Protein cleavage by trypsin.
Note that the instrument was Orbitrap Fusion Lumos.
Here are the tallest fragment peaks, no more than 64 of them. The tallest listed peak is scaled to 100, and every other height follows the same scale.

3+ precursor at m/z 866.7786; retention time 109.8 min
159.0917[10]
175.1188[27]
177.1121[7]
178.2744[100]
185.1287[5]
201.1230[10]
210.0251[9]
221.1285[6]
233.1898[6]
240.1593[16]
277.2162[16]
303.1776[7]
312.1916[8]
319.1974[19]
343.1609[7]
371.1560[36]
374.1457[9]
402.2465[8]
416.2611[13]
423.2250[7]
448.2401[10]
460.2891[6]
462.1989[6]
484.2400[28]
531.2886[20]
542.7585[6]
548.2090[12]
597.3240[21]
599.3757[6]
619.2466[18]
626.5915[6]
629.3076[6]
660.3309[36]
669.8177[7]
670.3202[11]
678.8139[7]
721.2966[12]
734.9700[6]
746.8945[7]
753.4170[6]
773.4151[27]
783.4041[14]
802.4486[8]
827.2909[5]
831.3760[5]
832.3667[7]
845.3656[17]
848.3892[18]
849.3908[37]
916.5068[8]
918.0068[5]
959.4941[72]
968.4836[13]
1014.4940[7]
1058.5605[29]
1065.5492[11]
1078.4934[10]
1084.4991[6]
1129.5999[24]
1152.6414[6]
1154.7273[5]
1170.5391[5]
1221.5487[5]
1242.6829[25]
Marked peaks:
y1	175.1188
y2	303.1776
y3	416.2611
y4	531.2886
y5	660.3309
y6	773.4151
y7	959.4941
y8	1058.5605
y9	1129.5999
y10	1242.6829
b3	371.1560
b4	484.2400
b5	597.3240
b6	783.4041
b8	968.4836
b10	1170.5391
a3	343.1609
internal LA	185.1287
Imm-W	159.0917
Candidate: (ac)-VNDLLWNADSSVLAVWLEDLQR
Estimated probability: 90%
Chemical formula: C117H180N30O37; Monoisotopic mass: 2597.3126 Da; Mass error: +0.5 ppm; Bond coverage: 16 of 21; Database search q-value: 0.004; Order not fixed by the main ion series: V1-D3, N7-A8, D9-S10, S11-V12